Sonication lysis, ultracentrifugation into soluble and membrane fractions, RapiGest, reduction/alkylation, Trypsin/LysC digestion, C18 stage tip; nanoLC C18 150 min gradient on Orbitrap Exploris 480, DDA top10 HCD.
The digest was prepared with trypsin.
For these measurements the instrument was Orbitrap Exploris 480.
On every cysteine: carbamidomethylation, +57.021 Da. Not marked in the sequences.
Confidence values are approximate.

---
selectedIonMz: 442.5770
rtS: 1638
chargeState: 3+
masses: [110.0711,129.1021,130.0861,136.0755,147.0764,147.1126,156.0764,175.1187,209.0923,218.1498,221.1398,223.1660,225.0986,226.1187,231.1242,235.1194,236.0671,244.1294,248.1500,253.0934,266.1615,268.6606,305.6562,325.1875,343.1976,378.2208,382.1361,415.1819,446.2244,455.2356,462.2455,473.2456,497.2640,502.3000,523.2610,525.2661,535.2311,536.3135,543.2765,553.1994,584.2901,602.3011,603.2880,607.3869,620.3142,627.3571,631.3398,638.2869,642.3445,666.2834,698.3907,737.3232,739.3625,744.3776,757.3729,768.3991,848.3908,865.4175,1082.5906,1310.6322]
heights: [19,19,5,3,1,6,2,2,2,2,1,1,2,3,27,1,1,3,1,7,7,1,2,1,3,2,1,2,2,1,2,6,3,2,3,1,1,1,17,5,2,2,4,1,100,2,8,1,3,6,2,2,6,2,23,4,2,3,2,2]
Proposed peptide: DKDGIVAHNTKK
Estimated confidence: highly likely, 90%
Theoretical neutral mass: 1324.7099 Da; Precursor error: -0.6 ppm; Cleavages seen: 4 of 11; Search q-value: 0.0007; Observed mass: 1324.709 Da; Order not fixed by the main ion series: D1-K2, D3-V6, H8-K11
Peak assignments:
ion	m/z
y1-H2O	129.1021
Imm-H	110.0711
y1	147.1126
y1-NH3	130.0861
b2	244.1294
b2-H2O	226.1187
y10	1082.5906
y5	627.3571
y6	698.3907